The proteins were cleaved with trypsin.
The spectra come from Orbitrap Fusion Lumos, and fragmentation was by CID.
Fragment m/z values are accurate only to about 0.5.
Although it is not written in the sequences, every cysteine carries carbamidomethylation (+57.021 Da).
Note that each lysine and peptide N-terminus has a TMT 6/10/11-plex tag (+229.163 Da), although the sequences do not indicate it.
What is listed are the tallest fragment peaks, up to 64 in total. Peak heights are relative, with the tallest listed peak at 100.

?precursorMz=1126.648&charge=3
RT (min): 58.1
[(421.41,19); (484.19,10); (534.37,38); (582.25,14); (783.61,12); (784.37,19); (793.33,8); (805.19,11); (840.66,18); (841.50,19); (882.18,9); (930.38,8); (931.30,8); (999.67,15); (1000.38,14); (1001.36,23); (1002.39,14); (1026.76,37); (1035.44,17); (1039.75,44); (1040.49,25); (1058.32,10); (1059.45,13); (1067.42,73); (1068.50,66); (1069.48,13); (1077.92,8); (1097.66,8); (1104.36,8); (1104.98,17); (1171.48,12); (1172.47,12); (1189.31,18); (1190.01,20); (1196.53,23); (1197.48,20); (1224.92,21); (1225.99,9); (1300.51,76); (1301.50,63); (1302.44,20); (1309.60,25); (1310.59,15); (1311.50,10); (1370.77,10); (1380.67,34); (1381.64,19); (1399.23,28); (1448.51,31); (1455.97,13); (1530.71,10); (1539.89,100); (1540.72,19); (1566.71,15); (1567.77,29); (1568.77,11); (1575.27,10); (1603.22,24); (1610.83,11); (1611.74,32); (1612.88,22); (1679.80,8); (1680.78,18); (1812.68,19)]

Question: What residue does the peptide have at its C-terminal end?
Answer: R, that is, arginine.

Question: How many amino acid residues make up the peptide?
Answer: Residues: 28.

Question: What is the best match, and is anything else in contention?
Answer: APALGGSFAGLEPMGLLWALEPEKPLVR
Match confidence: 99%
Other contenders: none close

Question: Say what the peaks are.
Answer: 1300.51 (b12); 1067.42 (y7); 1301.50 (b12 13C); 1039.75 (y16++); 534.37 (y7++); 1026.76 (y27+++); 1380.67 (y10); 1399.23 (y24++); 1040.49 (b10-H2O); 1309.60 (y9); 1196.53 (y8); 1001.36 (b9); 1224.92 (y20++); 1197.48 (y8 13C); 784.37 (b15-H2O++ or y11++); 841.50 (y5); 421.41 (y5++); 1381.64 (y10 13C); 1189.31 (y19++); 1566.71 (y11); 999.67 (b18++); 1310.59 (y9 13C); 1002.39 (b9 13C); 582.25 (b4); 1171.48 (b11); 484.19 (y4); 1058.32 (b10); 793.33 (b15++ or y19+++); 1104.36 (y17++); 930.38 (b8); 1679.80 (y12)

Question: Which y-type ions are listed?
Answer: y4, y5, y7, y8, y9, y10, y11, y12, y16, y17, y19, y20, y24 and y27.

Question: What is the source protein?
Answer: Acyl-coenzyme A thioesterase 1 (ACOT1, Q86TX2), residues 65 to 92 (not unique: other genes encoding it, 1).

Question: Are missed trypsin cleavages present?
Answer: No.